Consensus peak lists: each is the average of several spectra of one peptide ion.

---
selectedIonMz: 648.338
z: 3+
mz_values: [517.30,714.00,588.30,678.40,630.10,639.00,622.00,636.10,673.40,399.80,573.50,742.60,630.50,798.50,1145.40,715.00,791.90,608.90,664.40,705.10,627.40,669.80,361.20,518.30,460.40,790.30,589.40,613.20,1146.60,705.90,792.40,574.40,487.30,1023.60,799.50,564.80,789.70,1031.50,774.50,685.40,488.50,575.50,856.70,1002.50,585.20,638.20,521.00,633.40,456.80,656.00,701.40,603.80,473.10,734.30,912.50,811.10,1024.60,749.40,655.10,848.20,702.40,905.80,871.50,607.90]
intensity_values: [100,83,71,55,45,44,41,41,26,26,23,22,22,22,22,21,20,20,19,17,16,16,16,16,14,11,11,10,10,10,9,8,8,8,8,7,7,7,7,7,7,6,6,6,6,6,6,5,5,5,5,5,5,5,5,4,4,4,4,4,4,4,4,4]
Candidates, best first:
- LGAGFQVTEQNPLAGVEGR (99%)
PTMs: none
Formula: C84H135N25O28
Calculated mass: 1941.9908 Da
Share of listed intensity explained: 62%
Cleavages seen: 13 of 18
From protein: Protein urg3 (urg3, Q9US42)
Location: 170-188
Organism: Schizosaccharomyces pombe
Peak identities: y3 361.20; y8^2 399.80; y9^2 456.80; y4 460.40; y5 517.30; y5 M+1 518.30; y10^2 521.00; b11^2 573.50; y6 588.30; y6 M+1 589.40; b12^2 622.00; y12^2 636.10; b7 673.40; b13^2 678.40; y13^2 685.40; y7 701.40; b14-H2O^2 705.10; b14^2 714.00; b15^2 742.60; y14^2 749.40; b8 774.50; b16^2 791.90; y8 798.50; y8 M+1 799.50; b17^2 856.70; y9 912.50; b10 1031.50

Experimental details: The sample comes from Schizosaccharomyces pombe. The technique used to fragment the peptides was CID. Fragment m/z values are accurate only to about 0.5.